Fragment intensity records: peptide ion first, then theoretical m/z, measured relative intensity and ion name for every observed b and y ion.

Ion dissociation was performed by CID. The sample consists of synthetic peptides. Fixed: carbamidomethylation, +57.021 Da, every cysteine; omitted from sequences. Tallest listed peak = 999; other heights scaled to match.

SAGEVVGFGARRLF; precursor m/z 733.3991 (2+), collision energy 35
(216.0979, 10) b3
(279.1703, 14) y2
(345.1405, 168) b4
(433.7534, 21) y7²⁺
(435.2714, 137) y3
(444.2089, 167) b5
(462.2641, 68) y8²⁺
(511.7983, 110) y9²⁺
(516.2671, 15) b11²⁺
(543.2773, 77) b6
(561.3326, 999) y10²⁺
(591.3726, 24) y4
(594.3176, 817) b12²⁺
(600.2988, 39) b7
(625.8538, 65) y11²⁺
(650.8597, 218) b13²⁺
(654.3646, 151) y12²⁺
(662.4097, 40) y5
(689.8831, 72) y13²⁺
(719.4311, 106) y6
(747.3672, 40) b8
(804.3887, 15) b9
(866.4995, 26) y7
(875.4258, 17) b10
(923.5210, 176) y8
(1022.5894, 85) y9
(1031.5269, 145) b11
(1121.6578, 19) y10
(1187.6279, 3) b12
(1250.7004, 7) y11
(1307.7219, 2) y12

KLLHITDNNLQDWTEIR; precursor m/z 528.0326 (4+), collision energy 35
(164.7813, 1) b4³⁺
(175.1190, 69) y1
(178.1388, 2) b3²⁺
(202.4760, 5) b5³⁺
(209.1264, 9) y3²⁺
(236.1585, 7) b6³⁺
(242.1863, 40) b2
(246.6683, 18) b4²⁺
(259.6503, 50) y4²⁺
(274.5008, 39) b7³⁺
(288.2030, 142) y2
(303.2103, 40) b5²⁺
(312.5151, 38) b8³⁺
(350.5294, 137) b9³⁺
(352.6899, 131) y5²⁺
(353.7342, 58) b6²⁺
(355.2704, 33) b3
(388.2242, 827) b10³⁺
(410.2034, 215) y6²⁺
(411.2476, 65) b7²⁺
(417.2456, 316) y3
(430.9103, 520) b11³⁺
(468.2691, 217) b8²⁺
(469.2527, 432) b12³⁺
(474.2327, 486) y7²⁺
(492.3293, 134) b4
(518.2933, 829) y4
(525.2905, 13) b9²⁺
(530.7747, 9) y8²⁺
(531.2791, 49) b13³⁺
(581.8326, 845) b10²⁺
(585.6201, 35) y14³⁺
(587.7962, 35) y9²⁺
(605.4133, 107) b5
(607.9758, 141) b15³⁺
(623.3148, 42) y15³⁺
(644.8177, 10) y10²⁺
(645.6705, 969) b16³⁺
(645.8619, 969) b11²⁺
(661.0095, 103) y16³⁺
(703.3754, 999) b12²⁺
(704.3726, 625) y5
(706.4610, 75) b6
(796.4150, 163) b13²⁺
(809.3970, 36) y13²⁺
(819.3995, 767) y6
(821.4880, 106) b7
(846.9388, 26) b14²⁺
(877.9265, 6) y14²⁺
(911.4601, 80) b15²⁺
(934.4685, 2) y15²⁺
(935.5309, 9) b8
(947.4581, 321) y7
(1049.5739, 6) b9
(1060.5422, 1) y8
(1162.6578, 4) b10

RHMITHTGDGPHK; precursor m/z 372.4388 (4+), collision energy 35
(142.4074, 6) b3³⁺
(147.1128, 117) y1
(147.5873, 117) b2²⁺
(180.1021, 7) b4³⁺
(185.0958, 5) y5³⁺
(191.1159, 20) y3²⁺
(204.1030, 4) y6³⁺
(213.7847, 24) b5³⁺
(219.6266, 147) y4²⁺
(237.7855, 14) y7³⁺
(259.4710, 9) b6³⁺
(269.6496, 80) b4²⁺
(277.1401, 53) y5²⁺
(283.4718, 35) y8³⁺
(284.1717, 32) y2
(293.1536, 130) b7³⁺
(294.1673, 470) b2
(305.6508, 72) y6²⁺
(312.1607, 60) b8³⁺
(320.1734, 56) b5²⁺
(350.5030, 217) b9³⁺
(354.8491, 999) y10³⁺
(356.1747, 159) y7²⁺
(381.2245, 22) y3
(388.7029, 119) b6²⁺
(398.5292, 107) y11³⁺
(401.8611, 53) b11³⁺
(424.7041, 26) y8²⁺
(438.2459, 223) y4
(447.5474, 308) b12³⁺
(475.2279, 110) y9²⁺
(525.2509, 157) b9²⁺
(531.7700, 85) y10²⁺
(538.2919, 26) b4
(553.2729, 11) y5
(553.7617, 63) b10²⁺
(597.2902, 28) y11²⁺
(602.2880, 35) b11²⁺
(610.2944, 45) y6
(639.3395, 43) b5
(665.8197, 2) y12²⁺
(711.3420, 5) y7
(776.3984, 4) b6

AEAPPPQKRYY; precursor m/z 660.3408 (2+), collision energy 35
(201.0870, 17) b2
(272.1241, 16) b3
(345.1445, 5) y2
(369.1768, 8) b4
(379.2032, 4) y5²⁺
(410.2216, 6) b8²⁺
(427.7296, 100) y6²⁺
(466.2296, 8) b5
(476.2560, 305) y7²⁺
(488.2722, 16) b9²⁺
(501.2456, 29) y3
(524.7823, 999) y8²⁺
(560.3009, 545) y9²⁺
(563.2824, 2) b6
(569.8038, 25) b10²⁺
(624.8222, 15) y10²⁺
(629.3406, 29) y4
(691.3409, 6) b7
(757.3992, 13) y5
(819.4359, 2) b8
(854.4519, 121) y6
(951.5047, 205) y7
(975.5370, 4) b9
(1048.5575, 98) y8
(1119.5946, 16) y9
(1138.6003, 1) b10
(1248.6372, 1) y10

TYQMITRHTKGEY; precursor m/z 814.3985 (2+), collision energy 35
(265.1183, 13) b2
(311.1237, 3) y2
(368.1452, 10) y3
(393.1768, 81) b3
(445.7276, 7) y7²⁺
(496.2402, 180) y4
(496.2514, 180) y8²⁺
(516.2582, 41) b8²⁺
(524.2173, 65) b4
(552.7935, 45) y9²⁺
(566.7820, 108) b9²⁺
(597.2878, 125) y5
(618.3137, 38) y10²⁺
(630.8295, 543) b10²⁺
(637.3014, 47) b5
(659.3403, 187) b11²⁺
(682.3430, 162) y11²⁺
(723.8616, 999) b12²⁺
(734.3468, 108) y6
(738.3491, 29) b6
(763.8746, 31) y12²⁺
(890.4479, 125) y7
(894.4502, 195) b7
(991.4955, 295) y8
(1031.5092, 244) b8
(1104.5796, 147) y9
(1132.5568, 160) b9
(1235.6201, 125) y10
(1260.6517, 22) b10
(1317.6732, 12) b11
(1363.6787, 31) y11
(1446.7158, 2) b12

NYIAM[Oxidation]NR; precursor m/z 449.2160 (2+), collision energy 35
(175.1190, 64) y1
(254.1208, 8) y4²⁺
(278.1135, 472) b2
(289.1619, 25) y2
(391.1976, 463) b3
(392.1945, 160) y6²⁺
(436.1973, 91) y3
(462.2347, 41) b4
(507.2344, 673) y4
(609.2701, 36) b5
(620.3185, 999) y5
(723.3130, 25) b6
(783.3818, 9) y6

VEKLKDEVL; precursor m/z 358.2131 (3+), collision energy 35
(132.1019, 116) y1
(179.1103, 1) b3²⁺
(229.1183, 51) b2
(231.1703, 4) y2
(235.6523, 1) b4²⁺
(299.6998, 7) b5²⁺
(302.1711, 3) y5²⁺
(357.2133, 1) b3
(358.7131, 1) y6²⁺
(360.2129, 1) y3
(421.7346, 21) b7²⁺
(422.7606, 15) y7²⁺
(470.2973, 18) b4
(471.2687, 999) b8²⁺
(475.2399, 1) y4
(487.2819, 47) y8²⁺
(598.3923, 3) b5
(603.3348, 1) y5
(713.4192, 71) b6
(716.4189, 1) y6
(842.4618, 8) b7
(844.5139, 1) y7

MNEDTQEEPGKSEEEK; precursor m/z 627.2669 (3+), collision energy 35
(246.0907, 64) b2
(276.1554, 36) y2
(311.1400, 1) y5²⁺
(375.1333, 38) b3
(375.1874, 38) y6²⁺
(403.6982, 4) y7²⁺
(405.1980, 8) y3
(452.2245, 171) y8²⁺
(490.1602, 19) b4
(516.7458, 65) y9²⁺
(534.2406, 7) y4
(581.2672, 49) y10²⁺
(591.2079, 22) b5
(621.2726, 22) y5
(630.2640, 1) b11²⁺
(645.2964, 38) y11²⁺
(673.7801, 3) b12²⁺
(695.8203, 310) y12²⁺
(719.2665, 11) b6
(738.3014, 5) b13²⁺
(749.3676, 4) y6
(753.3337, 418) y13²⁺
(802.8227, 40) b14²⁺
(806.3890, 5) y7
(817.8550, 999) y14²⁺
(848.3091, 29) b7
(867.3440, 106) b15²⁺
(874.8765, 913) y15²⁺
(903.4418, 53) y8
(977.3517, 21) b8
(1032.4844, 9) y9
(1074.4044, 1) b9
(1131.4259, 1) b10
(1161.5270, 4) y10
(1259.5209, 1) b11
(1289.5856, 1) y11
(1346.5529, 1) b12
(1390.6333, 1) y12
(1475.5955, 1) b13
(1604.6381, 1) b14